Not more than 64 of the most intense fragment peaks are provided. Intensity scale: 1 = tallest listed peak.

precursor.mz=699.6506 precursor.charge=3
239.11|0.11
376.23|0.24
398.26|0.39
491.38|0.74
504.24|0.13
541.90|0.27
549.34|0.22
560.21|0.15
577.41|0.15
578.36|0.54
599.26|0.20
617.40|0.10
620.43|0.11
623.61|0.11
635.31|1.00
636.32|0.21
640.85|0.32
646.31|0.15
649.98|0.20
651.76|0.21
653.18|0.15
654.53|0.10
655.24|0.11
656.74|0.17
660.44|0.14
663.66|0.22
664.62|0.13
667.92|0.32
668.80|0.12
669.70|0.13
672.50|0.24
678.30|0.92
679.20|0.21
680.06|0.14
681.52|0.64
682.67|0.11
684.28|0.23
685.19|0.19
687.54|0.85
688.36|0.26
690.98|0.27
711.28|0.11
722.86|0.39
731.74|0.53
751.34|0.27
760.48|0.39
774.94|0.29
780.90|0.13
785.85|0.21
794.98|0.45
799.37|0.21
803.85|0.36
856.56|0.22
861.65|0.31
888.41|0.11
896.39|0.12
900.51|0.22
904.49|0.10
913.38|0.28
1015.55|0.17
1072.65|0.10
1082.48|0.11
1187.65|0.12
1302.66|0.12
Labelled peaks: 376.23 = y1 +K(tmt), 491.38 = y2 +D, 578.36 = y3 +S, 635.31 = y4 +G, 398.26 = y5^2+ +C(cam), 1082.48 = y8 +GDD, 541.90 = y8^2+, 599.26 = y9^2+ +D, 649.98 = y10^2+ +T, 774.94 = y12^2+ +SY, 549.34 = b5, 799.37 = b7 +SY, 900.51 = b8 +T, 1015.55 = b9 +D, 1072.65 = b10 +G, 1187.65 = b11 +D, 1302.66 = b12 +D, 651.76 = b12^2+, 760.48 = b14^2+ +C(cam)G, 803.85 = b15^2+ +S, 861.65 = b16^2+ +D, 560.21 = y3-H2O, 617.40 = y4-H2O, 751.34 = b14-H2O^2+, 731.74 = b13^2+ or y11^2+, 794.98 = b15-H2O^2+ or y5
Assignment: GHIQLSYTDGDDC(cam)GSDK(tmt)
How sure: almost certain, 99%
Mods: carbamidomethylation on C13 and a TMT 6/10/11-plex tag on K17
Elemental formula: C83[13C]4H134N23[15N]O34S
Precursor error: -0.9 ppm
Explained intensity: 48%
Backbone bonds with an ion: 11 of 16
Protein match: Cation-independent mannose-6-phosphate receptor (Igf2r, Q07113)
Protein positions: 554-570
Observed mass: 2095.930 Da

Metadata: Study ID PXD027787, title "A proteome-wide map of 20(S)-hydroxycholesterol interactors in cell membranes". This sample is of Mus musculus origin. enzyme=trypsin. Fragmentation type: CID. Fragment tolerance: 0.5 m/z.